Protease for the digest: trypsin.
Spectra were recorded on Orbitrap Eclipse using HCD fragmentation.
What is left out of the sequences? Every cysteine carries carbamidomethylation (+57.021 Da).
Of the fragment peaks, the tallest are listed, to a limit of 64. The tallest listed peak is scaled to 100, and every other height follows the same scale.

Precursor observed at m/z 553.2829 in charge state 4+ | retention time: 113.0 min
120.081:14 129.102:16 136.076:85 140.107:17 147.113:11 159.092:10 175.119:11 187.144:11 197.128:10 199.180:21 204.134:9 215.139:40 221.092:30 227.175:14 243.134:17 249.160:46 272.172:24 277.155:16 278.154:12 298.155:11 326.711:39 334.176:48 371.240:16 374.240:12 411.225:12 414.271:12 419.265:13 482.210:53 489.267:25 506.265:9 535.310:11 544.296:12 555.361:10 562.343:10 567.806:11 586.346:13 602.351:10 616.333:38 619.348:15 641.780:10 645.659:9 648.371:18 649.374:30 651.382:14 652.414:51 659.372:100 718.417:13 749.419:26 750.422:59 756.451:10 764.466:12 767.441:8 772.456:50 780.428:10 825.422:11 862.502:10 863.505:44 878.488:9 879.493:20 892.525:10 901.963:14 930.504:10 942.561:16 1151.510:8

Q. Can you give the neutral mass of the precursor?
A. Neutral mass: 2209.102 Da; formula: (m/z − 1.00728) × 4.

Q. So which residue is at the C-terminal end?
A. R, that is, arginine.

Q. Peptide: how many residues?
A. 18 amino acid residues.

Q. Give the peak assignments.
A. 175.119 [y(1) +R]; 272.172 [y(2) +P]; 371.240 [y(3) +V]; 555.361 [y(4) +K(+56.03)]; 652.414 [y(5) +P]; 326.711 [y(5)^2+]; 767.441 [y(6) +D]; 930.504 [y(7) +Y]; 901.963 [y(15)^2+]; 277.155 [b(2) +YL]; 249.160 [a(2)]; 136.076 [immonium Y]

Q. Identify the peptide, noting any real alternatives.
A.
1. YLMDEGAHLHIYDPK(+56.03)VPR - 0.90

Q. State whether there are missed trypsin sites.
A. No site was missed.

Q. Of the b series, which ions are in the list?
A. b2.

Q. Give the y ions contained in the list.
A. y1, y2, y3, y4, y5, y6, y7 and y15.